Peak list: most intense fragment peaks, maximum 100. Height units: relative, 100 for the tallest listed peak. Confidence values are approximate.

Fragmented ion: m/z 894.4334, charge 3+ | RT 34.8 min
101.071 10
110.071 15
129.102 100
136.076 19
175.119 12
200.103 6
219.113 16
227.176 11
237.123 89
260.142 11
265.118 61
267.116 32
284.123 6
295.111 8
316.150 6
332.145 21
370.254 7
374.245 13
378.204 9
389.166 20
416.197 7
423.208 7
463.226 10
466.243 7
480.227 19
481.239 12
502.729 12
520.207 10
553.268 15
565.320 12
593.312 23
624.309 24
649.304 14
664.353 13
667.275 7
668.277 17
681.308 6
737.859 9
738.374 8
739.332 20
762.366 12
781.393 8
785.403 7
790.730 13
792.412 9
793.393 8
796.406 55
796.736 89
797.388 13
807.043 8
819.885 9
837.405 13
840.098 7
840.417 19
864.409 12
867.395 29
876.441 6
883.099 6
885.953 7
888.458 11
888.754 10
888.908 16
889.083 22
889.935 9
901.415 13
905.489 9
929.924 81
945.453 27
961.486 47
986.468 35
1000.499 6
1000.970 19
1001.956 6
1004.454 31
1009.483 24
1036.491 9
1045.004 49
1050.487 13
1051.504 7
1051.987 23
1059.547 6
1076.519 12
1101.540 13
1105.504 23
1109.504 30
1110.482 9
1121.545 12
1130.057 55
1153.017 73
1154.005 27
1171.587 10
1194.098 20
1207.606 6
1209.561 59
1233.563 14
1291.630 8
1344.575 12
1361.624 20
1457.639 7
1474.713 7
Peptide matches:
1. YMKGLAQLCAQIQQTHQDASGSFR (confidence 99%)
Modified residues: none
Calculated mass: 2680.2850 Da
Species: Akkermansia muciniphila
Observed mass: 2680.278 Da
Residues the ladder does not order: Y1-M2, A10-Q11, G21-F23
Ions assigned:
mz,ion
101.071,immonium Q
110.071,immonium H
136.076,immonium Y
175.119,y1
267.116,a2
295.111,b2
416.197,AQLC internal
423.208,b3
466.243,y4
480.227,b4
502.729,y9++
553.268,y5
565.320,a5
593.312,b5
624.309,y6
664.353,b6
681.308,y12++
737.859,y13++
739.332,y7
792.412,b7
796.406,y22+++
796.736,y22+++ 13C
837.405,y15++
867.395,y8
888.458,b8-NH3
888.754,precursor-NH3+++
888.908,y16++
889.083,precursor-NH3+++ 13C
905.489,b8
945.453,y17++
1000.970,y18-NH3++
1004.454,y9
1009.483,y18++
1036.491,y19-NH3++
1045.004,y19++
1101.540,y20++
1105.504,y10
1121.545,y21-NH3++
1130.057,y21++
1194.098,y22++
1207.606,b11
1233.563,y11
1344.575,y12-NH3
1361.624,y12
1474.713,y13
Probably mixed in: TYLSDMIGYDMTSKDPSKWGSSGR, charge 3, m/z 894.74; its peaks: b2 265.118, b3 378.204, y5 463.226, y6 649.304, y9 961.486, y10 1076.519

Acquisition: The sample was prepared from Akkermansia muciniphila ATCC BAA-835. Sample details: strain: MucT (ATCC BAA-835); material: cells; medium: basal medium; treatment: vehicle control; time: 21 h. The peptides result from digestion with trypsin. Acquisition: HCD on Orbitrap Exploris 480.